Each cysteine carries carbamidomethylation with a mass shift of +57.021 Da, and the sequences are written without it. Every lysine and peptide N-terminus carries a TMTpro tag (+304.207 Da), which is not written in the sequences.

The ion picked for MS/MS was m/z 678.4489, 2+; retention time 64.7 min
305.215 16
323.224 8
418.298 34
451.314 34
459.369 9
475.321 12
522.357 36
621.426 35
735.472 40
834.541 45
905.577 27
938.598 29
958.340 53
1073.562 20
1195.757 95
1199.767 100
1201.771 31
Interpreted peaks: y1 +K = 451.31, y2 +A = 522.36, y3 +V = 621.43, y6 +GFL = 938.60, b1 +L = 418.30, b2 +G = 475.32, b4 +FL = 735.47, b5 +V = 834.54, b6 +A = 905.58, whole tag = 305.22
Leading candidate: LGFLVAK
Confidence in the match: 0.99
Mods: only the fixed ones; Formula: C53[13C]14H112N10[15N]4O14; Calculated monoisotopic mass: 1354.8834 Da; Share of listed intensity explained: 49%; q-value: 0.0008; Precursor neutral mass: 1354.883 Da

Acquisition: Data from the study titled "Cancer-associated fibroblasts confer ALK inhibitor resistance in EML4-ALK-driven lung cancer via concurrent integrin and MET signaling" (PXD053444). This sample is of Homo sapiens origin. Sample details: run type: fraction series; extract: whole proteome (no phospho-enrichment); tmt channels: vehicle (DMSO) or ALK inhibitor (AL1), monoculture or coculture with fibroblasts, 4 replicates each; fraction: 11. Digested with trypsin. Measured on Q Exactive.